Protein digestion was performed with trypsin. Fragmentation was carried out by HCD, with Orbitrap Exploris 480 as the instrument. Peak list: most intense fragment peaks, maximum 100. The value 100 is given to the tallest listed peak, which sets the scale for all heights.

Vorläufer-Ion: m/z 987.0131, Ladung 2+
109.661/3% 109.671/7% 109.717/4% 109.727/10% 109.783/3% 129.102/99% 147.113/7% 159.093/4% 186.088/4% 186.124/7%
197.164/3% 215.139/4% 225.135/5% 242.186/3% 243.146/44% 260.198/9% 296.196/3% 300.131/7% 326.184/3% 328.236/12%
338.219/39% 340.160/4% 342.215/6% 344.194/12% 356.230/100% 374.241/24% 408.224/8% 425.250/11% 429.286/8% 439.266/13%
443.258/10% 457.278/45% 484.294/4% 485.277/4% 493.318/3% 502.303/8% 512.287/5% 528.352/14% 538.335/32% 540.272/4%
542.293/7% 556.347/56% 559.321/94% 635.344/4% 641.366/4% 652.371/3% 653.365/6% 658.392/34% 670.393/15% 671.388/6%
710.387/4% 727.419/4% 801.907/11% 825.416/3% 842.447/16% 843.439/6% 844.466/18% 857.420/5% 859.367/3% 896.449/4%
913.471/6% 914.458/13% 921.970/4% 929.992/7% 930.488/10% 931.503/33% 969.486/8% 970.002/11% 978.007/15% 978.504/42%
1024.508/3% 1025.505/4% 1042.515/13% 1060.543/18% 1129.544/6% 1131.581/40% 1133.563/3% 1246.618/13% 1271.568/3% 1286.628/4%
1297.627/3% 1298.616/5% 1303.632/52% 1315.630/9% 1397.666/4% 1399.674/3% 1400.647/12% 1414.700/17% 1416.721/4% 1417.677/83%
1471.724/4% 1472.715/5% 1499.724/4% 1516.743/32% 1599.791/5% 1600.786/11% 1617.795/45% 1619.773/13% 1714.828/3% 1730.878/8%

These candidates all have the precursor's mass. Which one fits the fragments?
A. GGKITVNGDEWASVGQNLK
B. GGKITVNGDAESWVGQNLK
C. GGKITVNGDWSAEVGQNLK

The answer is GGKITVNGDAESWVGQNLK, option B. Per candidate, the matched b and y ions number 26 for A, 32 for B and 26 for C.

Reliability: 99%
Peak assignments: 129.102: y1-H2O, 147.113: y1, 159.093: imm. W, 186.088: int GQ, 186.124: int GK, 215.139: int IT, 225.135: b3-H2O, 242.186: y2-H2O, 243.146: b3, 260.198: y2, 300.131: int GQN, 328.236: a4, 338.219: b4-H2O, 356.230: b4, 374.241: y3, 429.286: a5, 439.266: b5-H2O, 457.278: b5, 485.277: y4-NH3, 502.303: y4, 528.352: a6, 538.335: b6-H2O, 542.293: y5-NH3, 556.347: b6, 559.321: y5, 641.366: y6-NH3, 653.365: b7-NH3, 658.392: y6, 670.393: b7, 710.387: b8-NH3, 727.419: b8, 825.416: b9-NH3, 842.447: b9, 844.466: y7, 857.420: b17^2+, 896.449: b10-NH3, 913.471: b10, 929.992: y17^2+, 930.488: y17^2+ 13C, 931.503: y8, 978.007: parent-H2O^2+, 978.504: parent-NH3^2+, 1024.508: b11-H2O, 1025.505: b11-NH3, 1042.515: b11, 1060.543: y9, 1129.544: b12, 1131.581: y10, 1246.618: y11, 1297.627: b13-H2O, 1298.616: b13-NH3, 1303.632: y12, 1315.630: b13, 1397.666: b14-NH3, 1399.674: y13-H2O, 1400.647: y13-NH3, 1414.700: b14, 1417.677: y13, 1471.724: b15, 1472.715: b15 13C, 1499.724: y14-NH3, 1516.743: y14, 1599.791: b16, 1617.795: y15, 1730.878: y16